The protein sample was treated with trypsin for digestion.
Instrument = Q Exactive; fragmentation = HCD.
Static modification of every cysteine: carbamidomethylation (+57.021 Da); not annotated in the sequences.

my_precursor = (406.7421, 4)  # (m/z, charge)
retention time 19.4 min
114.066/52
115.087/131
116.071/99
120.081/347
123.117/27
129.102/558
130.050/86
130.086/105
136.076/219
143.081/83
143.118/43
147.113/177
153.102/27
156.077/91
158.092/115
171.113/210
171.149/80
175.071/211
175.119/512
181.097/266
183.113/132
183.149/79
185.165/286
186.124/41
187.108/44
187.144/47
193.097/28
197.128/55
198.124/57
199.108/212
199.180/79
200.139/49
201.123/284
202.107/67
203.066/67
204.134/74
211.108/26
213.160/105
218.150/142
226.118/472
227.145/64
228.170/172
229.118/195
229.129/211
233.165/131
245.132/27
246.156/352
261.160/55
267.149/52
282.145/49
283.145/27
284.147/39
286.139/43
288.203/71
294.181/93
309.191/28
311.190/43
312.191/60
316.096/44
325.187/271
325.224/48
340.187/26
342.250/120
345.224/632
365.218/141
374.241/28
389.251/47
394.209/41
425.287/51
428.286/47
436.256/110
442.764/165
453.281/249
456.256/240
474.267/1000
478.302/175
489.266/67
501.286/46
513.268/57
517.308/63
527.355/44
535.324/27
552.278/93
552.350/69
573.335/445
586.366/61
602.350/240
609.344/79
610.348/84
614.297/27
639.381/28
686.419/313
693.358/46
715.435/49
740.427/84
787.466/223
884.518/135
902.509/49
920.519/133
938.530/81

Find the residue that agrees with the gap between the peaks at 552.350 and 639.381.
The interval measures 87.031 and matches serine (S), residue mass 87.032.

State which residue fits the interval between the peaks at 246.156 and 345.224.
The interval measures 99.068 and matches valine (V), residue mass 99.068.

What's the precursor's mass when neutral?
1622.939 Da. Working: subtract the proton mass 1.00728 from the m/z, then multiply by 4.

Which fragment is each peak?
[(175.119, "y1"), (246.156, "y2"), (345.224, "y3"), (474.267, "y4"), (573.335, "y5"), (686.419, "y6"), (787.466, "y7"), (884.518, "y8"), (442.764, "y8++"), (228.170, "b2"), (325.224, "b3"), (453.281, "b4"), (227.145, "b4++"), (552.350, "b5"), (639.381, "b6"), (740.427, "b7"), (938.530, "b9"), (158.092, "y1-NH3"), (229.129, "y2-NH3"), (456.256, "y4-H2O"), (436.256, "b4-NH3"), (535.324, "b5-NH3"), (311.190, "b6-H2O++"), (920.519, "b9-H2O"), (517.308, "b10-H2O++"), (425.287, "a4"), (143.118, "internal VA-CO"), (171.113, "internal VA"), (181.097, "internal TP-H2O"), (185.165, "internal LV-CO"), (187.108, "internal VS"), (197.128, "internal VP"), (198.124, "internal PQ-CO"), (199.108, "internal TP"), (201.123, "internal VE-CO"), (211.108, "internal VE-H2O"), (213.160, "internal LV"), (226.118, "internal PQ"), (229.118, "internal VE"), (286.139, "internal STP"), (294.181, "internal PTL-H2O"), (312.191, "internal PTL"), (325.187, "internal VPQ"), (513.268, "internal PQVST")]

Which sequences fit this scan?
KVPQVSTPTLVEVAR (prob. 99%)

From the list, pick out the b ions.
b2, b3, b4, b5, b6, b7 and b9.

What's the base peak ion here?
m/z 474.267 corresponds to y4, i.e. the last 4 residues (EVAR), charge 1+.